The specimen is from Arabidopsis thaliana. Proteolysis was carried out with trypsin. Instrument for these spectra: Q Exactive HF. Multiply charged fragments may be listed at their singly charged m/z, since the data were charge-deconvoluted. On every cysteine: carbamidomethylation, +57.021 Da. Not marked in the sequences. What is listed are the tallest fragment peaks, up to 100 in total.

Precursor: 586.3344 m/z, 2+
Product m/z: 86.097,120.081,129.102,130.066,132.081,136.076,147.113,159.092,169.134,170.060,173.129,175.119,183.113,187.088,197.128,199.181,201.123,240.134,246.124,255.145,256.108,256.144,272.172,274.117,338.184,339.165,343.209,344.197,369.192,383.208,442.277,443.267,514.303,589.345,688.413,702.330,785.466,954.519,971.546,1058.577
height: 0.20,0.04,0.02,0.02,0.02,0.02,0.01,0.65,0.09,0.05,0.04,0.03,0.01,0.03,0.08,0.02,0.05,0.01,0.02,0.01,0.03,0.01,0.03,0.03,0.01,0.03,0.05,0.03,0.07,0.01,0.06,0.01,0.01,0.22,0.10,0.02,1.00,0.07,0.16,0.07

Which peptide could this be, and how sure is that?
ISWPVFVAPR (confident)

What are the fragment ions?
[(175.119, "y1 +R"), (272.172, "y2 +P"), (343.209, "y3 +A"), (442.277, "y4 +V"), (589.345, "y5 +F"), (688.413, "y6 +V"), (785.466, "y7 +P"), (971.546, "y8 +W"), (1058.577, "y9 +S"), (201.123, "b2 +IS"), (255.145, "y2-17"), (954.519, "y8-17"), (183.113, "b2-18"), (369.192, "b3-18"), (173.129, "a2"), (169.134, "int(PV-28)"), (197.128, "int(PV)"), (246.124, "int(SW-28)"), (256.108, "int(SW-18)"), (274.117, "int(SW)"), (344.197, "int(PVF)"), (383.208, "int(WPV)"), (443.267, "int(PVFV)"), (514.303, "int(PVFVA)"), (86.097, "immonium L/I"), (120.081, "immonium F"), (159.092, "immonium W")]

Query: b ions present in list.
b2.

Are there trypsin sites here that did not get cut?
No site was missed.